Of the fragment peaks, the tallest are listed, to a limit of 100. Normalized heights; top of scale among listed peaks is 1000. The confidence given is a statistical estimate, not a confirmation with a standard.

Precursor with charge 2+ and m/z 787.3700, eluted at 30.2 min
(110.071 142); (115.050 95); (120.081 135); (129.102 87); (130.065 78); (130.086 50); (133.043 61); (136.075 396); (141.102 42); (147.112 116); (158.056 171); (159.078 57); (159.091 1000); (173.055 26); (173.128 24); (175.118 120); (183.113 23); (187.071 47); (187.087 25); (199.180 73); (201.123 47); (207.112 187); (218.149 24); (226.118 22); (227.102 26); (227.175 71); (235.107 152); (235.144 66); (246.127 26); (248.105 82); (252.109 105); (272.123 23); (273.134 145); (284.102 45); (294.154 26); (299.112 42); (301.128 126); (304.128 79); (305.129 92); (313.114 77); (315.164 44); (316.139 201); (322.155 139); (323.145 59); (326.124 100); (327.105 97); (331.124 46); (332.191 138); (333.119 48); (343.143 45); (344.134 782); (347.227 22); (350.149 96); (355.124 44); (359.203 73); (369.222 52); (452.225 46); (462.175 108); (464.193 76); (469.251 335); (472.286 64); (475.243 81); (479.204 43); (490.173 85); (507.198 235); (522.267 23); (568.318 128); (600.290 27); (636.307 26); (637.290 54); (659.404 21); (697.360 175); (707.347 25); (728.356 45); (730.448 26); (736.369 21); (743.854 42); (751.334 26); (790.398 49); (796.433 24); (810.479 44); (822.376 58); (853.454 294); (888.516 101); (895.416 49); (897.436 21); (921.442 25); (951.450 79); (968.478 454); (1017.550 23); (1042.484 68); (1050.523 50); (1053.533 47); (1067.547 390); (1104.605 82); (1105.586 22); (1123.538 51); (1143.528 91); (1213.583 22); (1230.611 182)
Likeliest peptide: (carb)-NWYVDGVEVHNAK (prob. 99%)
Formula: C70H100N20O22
Calculated monoisotopic mass: 1572.7321 Da
Share of listed intensity explained: 63%
Cleavages seen: 12 of 12
Order taken from the database: none
Fragment assignments: 147.11 = y1, 218.15 = y2, 332.19 = y3, 469.25 = y4, 568.32 = y5, 697.36 = y6, 796.43 = y7, 853.45 = y8, 968.48 = y9, 1067.55 = y10, 1230.61 = y11, 158.06 = b1, 344.13 = b2, 507.20 = b3, 129.10 = y1-18, 130.09 = y1-17, 201.12 = y2-17, 315.16 = y3-17, 452.23 = y4-17, 951.45 = y9-17, 1050.52 = y10-17, 1213.58 = y11-17, 326.12 = b2-18, 327.11 = b2-17, 490.17 = b3-17, 316.14 = a2, 479.20 = a3, 173.06 = internal-DG, 252.11 = internal-HN, 272.12 = internal-VDG, 322.16 = internal-WY-28, 323.15 = internal-HNA, 350.15 = internal-WY, 110.07 = immonium H, 136.08 = immonium Y, 159.09 = immonium W
Probably co-isolated: YASFSEGTAALQTVK (2+, m/z 786.90): 235.11 = b2, 347.23 = y3, 659.40 = y6, 730.45 = y7, 888.52 = y9, 1017.55 = y10

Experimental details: Taxon: Homo sapiens. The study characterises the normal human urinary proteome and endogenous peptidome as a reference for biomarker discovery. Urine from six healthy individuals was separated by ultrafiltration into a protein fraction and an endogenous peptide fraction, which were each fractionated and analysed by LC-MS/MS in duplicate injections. Conditions of this sample: material: urine; clinical group: healthy; extract: protein fraction (ultrafiltration retentate, digested); fraction: fraction 3-5; method: LC-MS/MS, Q Exactive. Fragmentation by HCD.